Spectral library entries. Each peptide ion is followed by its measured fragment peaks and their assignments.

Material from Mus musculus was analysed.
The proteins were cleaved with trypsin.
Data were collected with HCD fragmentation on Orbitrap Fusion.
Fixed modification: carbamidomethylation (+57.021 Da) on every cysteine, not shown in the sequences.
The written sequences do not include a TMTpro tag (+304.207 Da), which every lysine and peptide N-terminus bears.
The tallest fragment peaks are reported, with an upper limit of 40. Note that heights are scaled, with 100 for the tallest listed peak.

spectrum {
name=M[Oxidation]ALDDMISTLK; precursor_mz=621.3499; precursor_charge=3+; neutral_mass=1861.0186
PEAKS
104.053: 21 [immonium M]
110.072: 7
120.081: 15
136.076: 14
173.495: 23
173.504: 22
182.082: 7
230.171: 12
231.098: 20
304.693: 16
305.216: 14 [cleaved tag]
318.690: 7
376.203: 7
386.732: 7
418.300: 10
433.718: 15
451.322: 95 [y1]
452.251: 12 [b1]
489.338: 13
523.289: 33 [b2]
564.407: 47 [y2]
602.423: 28
636.374: 7 [b3]
661.384: 8
665.454: 20 [y3]
701.417: 21
715.507: 21
716.466: 12
751.403: 7 [b4]
752.486: 38 [y4]
790.465: 16
802.431: 34 [b5-CH4SO]
815.503: 8
864.429: 12
865.431: 19
866.428: 100 [b5]
889.530: 8
933.471: 13 [b6-CH4SO]
969.478: 7 [a6]
997.468: 50 [b6]
}
Certainty: 99%

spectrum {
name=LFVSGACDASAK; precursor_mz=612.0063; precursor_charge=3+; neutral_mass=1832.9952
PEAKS
120.081: 7 [immonium F]
159.076: 8 [internal-AS]
169.097: 7
173.501: 35
185.056: 8
216.098: 6 [internal-SGA]
230.171: 11
256.093: 6
276.065: 29 [internal-CD]
305.215: 15 [cleaved tag]
332.722: 11
347.102: 14 [internal-ACD]
367.233: 32
388.290: 6
390.303: 9 [a1]
395.744: 30
418.300: 44 [b1]
419.258: 6
451.321: 100 [y1]
522.359: 57 [y2]
550.390: 6
564.406: 7
565.368: 85 [b2]
582.322: 11
609.390: 57 [y3]
636.441: 10 [a3]
647.445: 9
664.436: 55 [b3]
669.352: 6
680.428: 15 [y4]
715.409: 9
733.456: 6 [b4-H2O]
751.468: 27 [b4]
790.476: 12 [b5-H2O]
795.456: 13 [y5]
808.490: 48 [b5]
851.529: 11 [a6]
861.515: 6 [b6-H2O]
879.526: 43 [b6]
913.424: 22
}
Certainty: 99%